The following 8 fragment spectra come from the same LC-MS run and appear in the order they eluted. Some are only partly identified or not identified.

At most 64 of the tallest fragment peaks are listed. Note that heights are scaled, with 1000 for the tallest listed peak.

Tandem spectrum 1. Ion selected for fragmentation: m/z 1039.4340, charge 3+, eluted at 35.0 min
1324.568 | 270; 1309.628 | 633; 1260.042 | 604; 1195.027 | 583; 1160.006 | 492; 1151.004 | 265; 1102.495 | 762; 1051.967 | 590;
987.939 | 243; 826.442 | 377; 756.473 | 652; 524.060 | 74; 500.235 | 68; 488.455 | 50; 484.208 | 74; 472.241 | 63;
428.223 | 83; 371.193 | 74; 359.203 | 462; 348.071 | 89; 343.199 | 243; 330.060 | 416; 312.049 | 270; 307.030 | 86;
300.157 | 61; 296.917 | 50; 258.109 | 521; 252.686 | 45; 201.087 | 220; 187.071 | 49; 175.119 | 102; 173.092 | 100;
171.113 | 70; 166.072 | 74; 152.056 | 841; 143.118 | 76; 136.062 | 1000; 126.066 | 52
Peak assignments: 175.119 (y(1)), 359.203 (y(3)), 201.087 (b(2)), 258.109 (b(3)), 371.193 (b(4)), 500.235 (b(5)), 428.223 (y(4)-H3PO4), 826.442 (y(8)-H3PO4), 1309.628 (y(12)-H3PO4), 987.939 (y(18)-H3PO4(2+)), 1051.967 (y(20)-H3PO4(2+)), 1102.495 (y(21)-H3PO4(2+)), 1160.006 (y(22)-H3PO4(2+)), 1260.042 (y(24)-H3PO4(2+)), 1324.568 (y(25)-H3PO4(2+)), 173.092 (a(2)), 343.199 (a(4)), 472.241 (a(5)), 143.118 (internal-GL-CO), 171.113 (internal-GL), 187.071 (internal-EG), 300.157 (internal-EGL)
Candidate: AEGLEEADTGASGC(+57.02)HSHPEEQPTSIS(+79.97)PSR
Match probability: 75%
Alternative assignments: AEGLEEADTGASGC(+57.02)HSHPEEQPTS(+79.97)ISPSR (5%); AEGLEEADTGASGC(+57.02)HSHPEEQPT(+79.97)SISPSR (5%)
The fragments leave the site open.
Taxon: Homo sapiens
Precursor neutral mass: 3115.280 Da

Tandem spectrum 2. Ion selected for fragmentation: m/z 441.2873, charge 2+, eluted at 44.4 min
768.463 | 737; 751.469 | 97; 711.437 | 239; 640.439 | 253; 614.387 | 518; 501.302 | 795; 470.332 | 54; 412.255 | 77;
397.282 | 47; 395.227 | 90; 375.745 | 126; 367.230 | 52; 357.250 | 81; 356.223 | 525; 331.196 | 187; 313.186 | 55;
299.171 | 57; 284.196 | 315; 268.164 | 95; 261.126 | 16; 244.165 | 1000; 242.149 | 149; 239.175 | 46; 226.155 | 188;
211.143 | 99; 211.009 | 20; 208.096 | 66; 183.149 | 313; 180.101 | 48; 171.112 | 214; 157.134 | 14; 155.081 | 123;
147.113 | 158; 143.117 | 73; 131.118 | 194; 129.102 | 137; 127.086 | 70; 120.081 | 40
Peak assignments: none made
Candidate: no reliable match
Precursor neutral mass: 880.560 Da

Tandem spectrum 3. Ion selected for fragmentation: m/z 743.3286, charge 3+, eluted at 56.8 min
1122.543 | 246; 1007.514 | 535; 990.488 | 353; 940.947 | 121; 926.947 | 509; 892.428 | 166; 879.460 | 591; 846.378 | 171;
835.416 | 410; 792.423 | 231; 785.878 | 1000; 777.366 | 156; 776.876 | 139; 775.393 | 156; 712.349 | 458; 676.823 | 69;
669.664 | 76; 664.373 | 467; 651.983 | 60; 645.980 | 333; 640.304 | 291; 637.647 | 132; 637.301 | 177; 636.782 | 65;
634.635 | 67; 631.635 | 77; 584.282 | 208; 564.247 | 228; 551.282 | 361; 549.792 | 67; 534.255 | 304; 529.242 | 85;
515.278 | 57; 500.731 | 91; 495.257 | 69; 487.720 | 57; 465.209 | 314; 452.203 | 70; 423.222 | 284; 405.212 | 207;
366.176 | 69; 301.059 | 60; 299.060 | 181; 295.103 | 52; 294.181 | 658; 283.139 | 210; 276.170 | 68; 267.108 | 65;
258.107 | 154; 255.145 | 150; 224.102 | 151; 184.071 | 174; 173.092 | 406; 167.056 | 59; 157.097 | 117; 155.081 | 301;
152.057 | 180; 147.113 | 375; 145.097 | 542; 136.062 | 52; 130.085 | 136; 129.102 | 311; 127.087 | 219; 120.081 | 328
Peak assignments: none made
Candidate: none found
Precursor neutral mass: 2226.964 Da

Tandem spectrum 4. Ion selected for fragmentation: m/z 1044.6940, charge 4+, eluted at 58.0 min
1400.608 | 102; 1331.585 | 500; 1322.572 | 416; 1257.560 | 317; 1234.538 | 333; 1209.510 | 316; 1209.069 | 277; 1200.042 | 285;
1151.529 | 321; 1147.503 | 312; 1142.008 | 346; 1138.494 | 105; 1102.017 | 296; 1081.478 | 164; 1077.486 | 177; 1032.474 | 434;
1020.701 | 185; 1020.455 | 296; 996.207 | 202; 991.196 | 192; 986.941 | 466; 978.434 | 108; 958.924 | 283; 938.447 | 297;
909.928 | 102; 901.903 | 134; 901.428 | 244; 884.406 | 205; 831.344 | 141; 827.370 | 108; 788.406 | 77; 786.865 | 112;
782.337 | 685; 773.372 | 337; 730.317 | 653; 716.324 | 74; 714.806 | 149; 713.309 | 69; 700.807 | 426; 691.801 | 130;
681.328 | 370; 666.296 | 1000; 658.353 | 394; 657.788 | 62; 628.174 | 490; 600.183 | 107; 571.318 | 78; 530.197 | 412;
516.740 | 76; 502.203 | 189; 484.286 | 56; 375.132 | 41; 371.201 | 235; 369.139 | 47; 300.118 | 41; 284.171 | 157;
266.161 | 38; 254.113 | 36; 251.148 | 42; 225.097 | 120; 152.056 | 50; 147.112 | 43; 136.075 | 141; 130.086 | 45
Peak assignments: 147.112 (y(1)), 284.171 (y(2)), 371.201 (y(3)), 484.286 (y(4)), 571.318 (y(5)), 658.353 (y(6)), 773.372 (y(7)), 901.428 (y(8)), 1032.474 (y(9)), 516.740 (y(9)(2+)), 1147.503 (y(10)), 1234.538 (y(11)), 1331.585 (y(12)), 666.296 (y(12)(2+)), 628.174 (b(5)), 1322.572 (b(13)), 730.317 (b(14)(2+)), 786.865 (b(15)(2+)), 901.903 (b(17)(2+)), 958.924 (b(18)(2+)), 130.086 (y(1)-NH3), 266.161 (y(2)-H2O), 657.788 (y(12)-NH3(2+)), 1400.608 (y(13)-H3PO4), 700.807 (y(13)-H3PO4(2+)), 782.337 (y(14)-H3PO4(2+)), 1081.478 (y(20)-H3PO4(2+)), 1138.494 (y(21)-H3PO4(2+)), 530.197 (b(5)-H3PO4), 827.370 (b(8)-H3PO4), 681.328 (b(14)-H3PO4(2+)), 788.406 (b(16)-H3PO4(2+)), 909.928 (b(18)-H3PO4(2+)), 938.447 (b(19)-H3PO4(2+)), 978.434 (b(19)-H2O(2+)), 1077.486 (b(21)-H2O(2+)), 1102.017 (b(22)-H3PO4(2+)), 1142.008 (b(22)-H2O(2+)), 1209.069 (b(24)-H3PO4(2+)), 600.183 (a(5)), 225.097 (internal-SH), 251.148 (internal-LH), 300.118 (internal-PSD), 375.132 (internal-DMQ), 136.075 (immonium Y)
Candidate: (-17.03)-QS(+79.97)PDHPTVGAGVLHITENGPTEVDYS(+79.97)PSDMQDSSLSHK
Match probability: 99%
Formula: C170H261N47O70P2S
Monoisotopic mass: 4174.7504 Da
Precursor mass error: -0.8 ppm
Bonds covered: 18 of 37
Taxon: Homo sapiens
Precursor neutral mass: 4174.747 Da
Residues the ladder does not order: Q1-H5, P6-L13, T16-E17, G19-S26

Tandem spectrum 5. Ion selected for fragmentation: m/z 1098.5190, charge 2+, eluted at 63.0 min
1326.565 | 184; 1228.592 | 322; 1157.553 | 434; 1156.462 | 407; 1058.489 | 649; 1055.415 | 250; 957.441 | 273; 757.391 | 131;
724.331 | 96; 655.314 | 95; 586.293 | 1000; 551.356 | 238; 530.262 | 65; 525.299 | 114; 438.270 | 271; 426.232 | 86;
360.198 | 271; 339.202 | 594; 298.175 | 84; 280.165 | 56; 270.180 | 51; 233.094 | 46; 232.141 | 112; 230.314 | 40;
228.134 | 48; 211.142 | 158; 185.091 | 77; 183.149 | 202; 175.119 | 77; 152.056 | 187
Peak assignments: 175.119 (y(1)), 232.141 (y(2)), 360.198 (y(3)), 586.293 (y(5)), 1055.415 (y(10)), 1156.462 (y(11)), 1326.565 (y(13)), 233.094 (b(2)), 530.262 (b(5)), 757.391 (b(7)), 655.314 (y(6)-H3PO4), 957.441 (y(10)-H3PO4), 1058.489 (y(11)-H3PO4), 1157.553 (y(12)-H3PO4), 1228.592 (y(13)-H3PO4), 183.149 (internal-PI-CO), 185.091 (internal-SP), 211.142 (internal-PI), 228.134 (internal-QV), 280.165 (internal-SPI-H2O), 298.175 (internal-SPI), 339.202 (internal-PIQ), 426.232 (internal-SPIQ), 438.270 (internal-PIQV), 551.356 (internal-PIQVL)
Candidate: TMSPIQVLAVTGSASS(+79.97)PEQGR
Match probability: 95%
Formula: C88H151N26O35PS
Monoisotopic mass: 2195.0293 Da
Precursor mass error: -2.7 ppm
Bonds covered: 10 of 20
Taxon: Homo sapiens
Precursor neutral mass: 2195.023 Da
Residues the ladder does not order: T1-M2, S3-I5, Q6-V7, A9-V10, G12-S16, P17-E18

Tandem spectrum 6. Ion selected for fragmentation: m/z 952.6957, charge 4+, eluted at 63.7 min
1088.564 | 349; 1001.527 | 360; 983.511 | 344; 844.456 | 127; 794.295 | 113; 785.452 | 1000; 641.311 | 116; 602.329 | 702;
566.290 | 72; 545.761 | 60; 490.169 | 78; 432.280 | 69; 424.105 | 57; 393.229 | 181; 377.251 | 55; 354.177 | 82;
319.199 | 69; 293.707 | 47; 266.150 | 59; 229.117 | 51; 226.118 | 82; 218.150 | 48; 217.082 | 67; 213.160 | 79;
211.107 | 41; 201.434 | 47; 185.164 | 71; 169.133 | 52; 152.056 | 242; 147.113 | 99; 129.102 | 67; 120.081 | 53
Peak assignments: none made
Candidate: no peptide assigned
Precursor neutral mass: 3806.754 Da

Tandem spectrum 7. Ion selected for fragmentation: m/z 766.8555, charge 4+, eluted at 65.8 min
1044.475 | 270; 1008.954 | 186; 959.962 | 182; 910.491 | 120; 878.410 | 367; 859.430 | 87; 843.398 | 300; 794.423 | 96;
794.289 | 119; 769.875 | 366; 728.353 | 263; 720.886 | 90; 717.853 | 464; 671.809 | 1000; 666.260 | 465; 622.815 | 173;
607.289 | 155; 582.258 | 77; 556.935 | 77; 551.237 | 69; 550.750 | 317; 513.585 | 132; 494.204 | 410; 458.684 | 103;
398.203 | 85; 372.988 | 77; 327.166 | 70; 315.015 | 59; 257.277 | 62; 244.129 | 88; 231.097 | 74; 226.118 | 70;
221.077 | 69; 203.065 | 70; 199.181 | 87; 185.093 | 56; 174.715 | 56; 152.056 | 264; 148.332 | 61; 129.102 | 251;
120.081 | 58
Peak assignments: 221.077 (y(2)), 551.237 (y(5)), 666.260 (y(6)), 878.410 (y(8)), 458.684 (b(8)(2+)), 494.204 (b(9)(2+)), 550.750 (b(10)(2+)), 607.289 (b(11)(2+)), 671.809 (b(12)(2+)), 728.353 (b(13)(2+)), 843.398 (b(15)(2+)), 1008.954 (b(18)(2+)), 1044.475 (b(19)(2+)), 203.065 (y(2)-H2O), 582.258 (b(6)-H3PO4), 622.815 (b(12)-H3PO4(2+)), 769.875 (b(14)-H2O(2+)), 794.423 (b(15)-H3PO4(2+)), 959.962 (b(18)-H3PO4(2+)), 231.097 (internal-TE), 244.129 (internal-DK)
Candidate: RGSS(+79.97)PDVHALLEITEESDAVLVDKSDSD
Match probability: 80%
Alternative assignments: RGS(+79.97)SPDVHALLEITEESDAVLVDKSDSD (15%)
The fragments leave the site open.
Taxon: Homo sapiens
Precursor neutral mass: 3063.393 Da

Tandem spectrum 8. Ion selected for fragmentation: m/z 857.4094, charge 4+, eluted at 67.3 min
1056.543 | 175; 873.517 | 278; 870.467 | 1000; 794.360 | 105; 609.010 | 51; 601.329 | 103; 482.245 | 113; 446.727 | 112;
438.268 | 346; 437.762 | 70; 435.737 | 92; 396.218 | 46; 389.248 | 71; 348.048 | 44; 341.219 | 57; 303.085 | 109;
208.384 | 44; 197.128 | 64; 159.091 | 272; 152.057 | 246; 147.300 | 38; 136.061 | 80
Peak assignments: 389.248 (y(3)), 601.329 (y(5)), 870.467 (y(8)), 435.737 (y(8)(2+)), 1056.543 (y(9)), 446.727 (b(8)(2+)), 482.245 (b(9)(2+)), 159.091 (immonium W)
Candidate: HNTPSLLEAALTQEAST(+79.97)PDSQVWPTAPDITR
Match probability: 20%
Alternative assignments: HNTPSLLEAALTQEAS(+79.97)TPDSQVWPTAPDITR (10%); HNTPSLLEAALTQEASTPDS(+79.97)QVWPTAPDITR (10%); HNT(+79.97)PSLLEAALTQEASTPDSQVWPTAPDITR (10%)
The fragments leave the site open.
Precursor neutral mass: 3425.608 Da

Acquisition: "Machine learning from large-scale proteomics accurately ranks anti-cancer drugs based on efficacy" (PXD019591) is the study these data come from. The sample is from Homo sapiens. Sample conditions: material: cancer cell line. Peptides were generated by digestion with trypsin. The instrument used was Q Exactive Plus.